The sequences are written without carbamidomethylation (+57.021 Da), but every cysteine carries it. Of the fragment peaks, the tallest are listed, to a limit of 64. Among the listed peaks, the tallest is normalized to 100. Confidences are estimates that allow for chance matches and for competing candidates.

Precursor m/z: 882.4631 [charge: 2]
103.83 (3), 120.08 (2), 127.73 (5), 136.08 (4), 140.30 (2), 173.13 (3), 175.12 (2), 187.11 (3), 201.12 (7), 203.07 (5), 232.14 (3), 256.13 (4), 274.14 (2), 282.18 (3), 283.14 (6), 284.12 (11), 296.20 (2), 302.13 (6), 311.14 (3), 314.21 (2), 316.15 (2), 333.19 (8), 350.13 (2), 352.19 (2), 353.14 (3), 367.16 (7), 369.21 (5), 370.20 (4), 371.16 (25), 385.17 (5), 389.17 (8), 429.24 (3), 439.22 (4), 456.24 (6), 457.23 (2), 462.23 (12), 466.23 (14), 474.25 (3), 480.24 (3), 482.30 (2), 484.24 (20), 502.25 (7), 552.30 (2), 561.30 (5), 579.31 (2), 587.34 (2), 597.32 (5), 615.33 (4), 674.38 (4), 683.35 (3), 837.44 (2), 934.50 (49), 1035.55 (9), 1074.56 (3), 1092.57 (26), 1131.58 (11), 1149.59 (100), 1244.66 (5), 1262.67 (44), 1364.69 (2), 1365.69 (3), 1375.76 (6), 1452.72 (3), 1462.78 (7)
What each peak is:
m/z 136.08: imm. Y
m/z 173.13: int. SL-CO
m/z 175.12: y1
m/z 187.11: int. SV
m/z 201.12: int. SL
m/z 203.07: b2
m/z 232.14: y2
m/z 256.13: int. GTP
m/z 274.14: a3
m/z 284.12: b3-H2O
m/z 296.20: int. SLL-H2O
m/z 302.13: b3
m/z 314.21: int. SLL
m/z 333.19: y3
m/z 371.16: b4-H2O
m/z 389.17: b4
m/z 462.23: y4
m/z 474.25: a5
m/z 484.24: b5-H2O
m/z 502.25: b5
m/z 561.30: y5
m/z 587.34: a6
m/z 597.32: b6-H2O
m/z 615.33: b6
m/z 674.38: y6
m/z 837.44: y7
m/z 934.50: y8
m/z 1035.55: y9
m/z 1074.56: y10-H2O
m/z 1092.57: y10
m/z 1131.58: y11-H2O
m/z 1149.59: y11
m/z 1244.66: y12-H2O
m/z 1262.67: y12
m/z 1375.76: y13
m/z 1462.78: y14
Ranked matches:
1. DSVSLLGGTPYLVETGR - 99%
Modified residues: none; Molecular formula: C77H126N20O27; Calculated monoisotopic mass: 1762.9101 Da; Mass error: +0.9 ppm; Share of listed intensity explained: 80%; Bond coverage: 15 of 16; From protein: Peroxidase (AXG93_4510s1230, A0A176WDZ9); Location: 139-155; Organism: Marchantia polymorpha

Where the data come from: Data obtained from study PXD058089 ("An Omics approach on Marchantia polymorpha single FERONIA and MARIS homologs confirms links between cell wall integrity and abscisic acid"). Biological source: Marchantia polymorpha. Sample conditions: run type: fraction series; material: thallus with rhizoids; pooled conditions: Tak-1, Tak-2, Mpfer-1, Mpmri-1; extract: strong cation exchange fractionation; fraction: SCX fraction 5. Enzyme: trypsin. Spectra were acquired by HCD fragmentation; the instrument was Q Exactive Plus.